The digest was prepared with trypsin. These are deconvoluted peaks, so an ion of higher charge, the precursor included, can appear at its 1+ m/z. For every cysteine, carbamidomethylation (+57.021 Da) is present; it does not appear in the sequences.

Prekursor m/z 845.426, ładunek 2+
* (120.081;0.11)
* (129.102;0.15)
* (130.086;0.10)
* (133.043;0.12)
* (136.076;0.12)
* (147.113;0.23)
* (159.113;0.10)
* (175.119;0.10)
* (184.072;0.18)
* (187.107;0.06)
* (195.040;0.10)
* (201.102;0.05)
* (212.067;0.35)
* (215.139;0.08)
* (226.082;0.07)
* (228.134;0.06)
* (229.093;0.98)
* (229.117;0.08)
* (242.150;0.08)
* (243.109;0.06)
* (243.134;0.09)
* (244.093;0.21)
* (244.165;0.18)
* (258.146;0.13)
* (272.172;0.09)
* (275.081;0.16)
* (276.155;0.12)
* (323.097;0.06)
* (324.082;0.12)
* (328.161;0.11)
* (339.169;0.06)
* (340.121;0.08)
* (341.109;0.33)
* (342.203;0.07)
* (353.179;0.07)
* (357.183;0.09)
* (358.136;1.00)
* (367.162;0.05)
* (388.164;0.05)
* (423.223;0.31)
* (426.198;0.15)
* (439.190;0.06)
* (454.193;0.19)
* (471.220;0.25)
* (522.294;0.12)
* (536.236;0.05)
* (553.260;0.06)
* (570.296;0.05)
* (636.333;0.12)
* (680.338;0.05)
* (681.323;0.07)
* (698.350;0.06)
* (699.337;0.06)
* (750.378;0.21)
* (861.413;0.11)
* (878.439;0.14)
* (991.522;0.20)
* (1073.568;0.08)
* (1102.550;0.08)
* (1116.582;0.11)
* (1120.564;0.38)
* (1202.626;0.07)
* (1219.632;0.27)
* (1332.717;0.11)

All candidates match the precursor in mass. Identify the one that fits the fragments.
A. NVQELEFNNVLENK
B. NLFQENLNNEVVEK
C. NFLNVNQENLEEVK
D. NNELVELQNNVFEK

D, peptide NNELVELQNNVFEK.

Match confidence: very high, 99%
Fragment annotation: [(147.113, "y1"), (276.155, "y2"), (423.223, "y3"), (522.294, "y4"), (636.333, "y5"), (750.378, "y6"), (878.439, "y7"), (991.522, "y8"), (1120.564, "y9"), (1219.632, "y10"), (1332.717, "y11"), (229.093, "b2"), (358.136, "b3"), (471.220, "b4"), (699.337, "b6"), (129.102, "y1-H2O"), (130.086, "y1-NH3"), (258.146, "y2-H2O"), (861.413, "y7-NH3"), (1102.550, "y9-H2O"), (212.067, "b2-NH3"), (340.121, "b3-H2O"), (341.109, "b3-NH3"), (454.193, "b4-NH3"), (553.260, "b5-NH3"), (681.323, "b6-H2O"), (215.139, "internal EL-CO"), (226.082, "internal NE-H2O"), (229.117, "internal VE"), (242.150, "internal LQ"), (243.109, "internal QN"), (243.134, "internal EL"), (244.093, "internal NE"), (328.161, "internal NNV"), (342.203, "internal ELV"), (120.081, "F immonium")]